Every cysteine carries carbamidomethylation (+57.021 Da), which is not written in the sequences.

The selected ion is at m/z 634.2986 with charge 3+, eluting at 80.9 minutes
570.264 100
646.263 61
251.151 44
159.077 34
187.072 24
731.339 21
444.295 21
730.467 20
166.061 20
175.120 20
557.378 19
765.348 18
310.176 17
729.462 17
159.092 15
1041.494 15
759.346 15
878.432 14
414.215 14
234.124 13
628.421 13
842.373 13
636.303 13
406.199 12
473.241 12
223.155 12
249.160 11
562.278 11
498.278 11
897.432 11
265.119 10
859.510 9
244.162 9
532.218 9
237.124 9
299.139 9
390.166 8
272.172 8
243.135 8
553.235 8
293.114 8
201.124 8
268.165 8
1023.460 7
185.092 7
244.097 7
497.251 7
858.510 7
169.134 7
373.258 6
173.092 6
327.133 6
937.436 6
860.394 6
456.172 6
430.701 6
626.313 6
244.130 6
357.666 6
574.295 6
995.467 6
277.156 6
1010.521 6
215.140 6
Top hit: MRDENITYIEYYYK 0.99
Modified residues: none
Matched intensity: 25%
Bonds covered: 9 of 13
Protein match: Piwi-like protein Siwi (Siwi, A8D8P8)
Position in protein: 372-385
Species: Bombyx mori
Residues whose order the peaks leave open: M1-E4, Y13-K14
Matched peaks:
570.264 100 <unknown>
646.263 61 <b5+>
251.151 44 <unknown>
159.077 34 <unknown>
187.072 24 <unknown>
731.339 21 <unknown>
444.295 21 <unknown>
730.467 20 <unknown>
166.061 20 <unknown>
175.120 20 <unknown>
557.378 19 <unknown>
765.348 18 <y5+>
310.176 17 <y2+>
729.462 17 <unknown>
159.092 15 <unknown>
1041.494 15 <y7+>
759.346 15 <b6+>
878.432 14 <y6+>
414.215 14 <unknown>
234.124 13 <unknown>
628.421 13 <unknown>
842.373 13 <unknown>
636.303 13 <y4+>
406.199 12 <int(YIE)>
473.241 12 <y3+>
223.155 12 <unknown>
249.160 11 <unknown>
562.278 11 <unknown>
498.278 11 <unknown>
897.432 11 <unknown>
265.119 10 <unknown>
859.510 9 <unknown>
244.162 9 <unknown>
532.218 9 <b4+>
237.124 9 <y3++>
299.139 9 <unknown>
390.166 8 <unknown>
272.172 8 <unknown>
243.135 8 <unknown>
553.235 8 <unknown>
293.114 8 <unknown>
201.124 8 <unknown>
268.165 8 <unknown>
1023.460 7 <b8+>
185.092 7 <unknown>
244.097 7 <unknown>
497.251 7 <unknown>
858.510 7 <unknown>
169.134 7 <unknown>
373.258 6 <unknown>
173.092 6 <unknown>
327.133 6 <unknown>
937.436 6 <unknown>
860.394 6 <b7+>
456.172 6 <unknown>
430.701 6 <b7++>
626.313 6 <unknown>
244.130 6 <unknown>
357.666 6 <unknown>
574.295 6 <unknown>
995.467 6 <a8+>
277.156 6 <unknown>
1010.521 6 <unknown>
215.140 6 <unknown>
Probable second peptide in the scan: DAVDKGPLDQETAIAVVR (3+, m/z 633.01): y1+ 175.120, b2+ 187.072, y3+ 373.258, y4+ 444.295, y5+ 557.378, y7+ 729.462, y8+ 858.510

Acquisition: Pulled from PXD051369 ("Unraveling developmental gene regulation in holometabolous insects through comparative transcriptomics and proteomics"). The sample comes from Bombyx mori. The sample: material: whole animal; time: egg, freshly laid (white); stage: egg. Protein cleavage by trypsin. Note that the data were acquired on Orbitrap Exploris 480 with HCD fragmentation.